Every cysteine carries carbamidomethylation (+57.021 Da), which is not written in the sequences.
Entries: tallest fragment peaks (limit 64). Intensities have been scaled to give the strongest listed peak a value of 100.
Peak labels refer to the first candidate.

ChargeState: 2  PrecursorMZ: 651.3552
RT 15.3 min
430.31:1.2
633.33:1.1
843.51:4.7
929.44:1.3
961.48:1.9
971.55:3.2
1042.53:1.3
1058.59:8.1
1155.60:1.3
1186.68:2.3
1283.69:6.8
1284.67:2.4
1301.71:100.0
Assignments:
430.31 → y4
843.51 → y8
971.55 → y9 +Q
1058.59 → y10 +S
1186.68 → y11 +K
929.44 → b9
1042.53 → b10 +L
1155.60 → b11 +L
1301.71 → precursor
Possible sequences: {"DKSQGEVQGLLK": "99%"}
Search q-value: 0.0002
Measured neutral mass: 1300.696 Da
Order not fixed by the main ion series: G5-Q8

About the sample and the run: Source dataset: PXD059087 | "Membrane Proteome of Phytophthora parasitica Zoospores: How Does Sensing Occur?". Organism of origin: Phytophthora nicotianae. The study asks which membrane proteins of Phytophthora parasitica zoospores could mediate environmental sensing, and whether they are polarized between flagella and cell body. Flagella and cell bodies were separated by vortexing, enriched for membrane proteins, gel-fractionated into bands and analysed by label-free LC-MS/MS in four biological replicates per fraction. Sample details: material: zoospore flagella membrane fraction; time: zoospore stage; medium: V8 liquid medium, then 2% water agar for 7 days, zoospores released in water; extract: membrane-enriched (Mem-PER), SDS-PAGE gel band in-gel tryptic digest. Digestion of the proteins employed trypsin. The mass spectrometer used for acquisition was timsTOF Pro.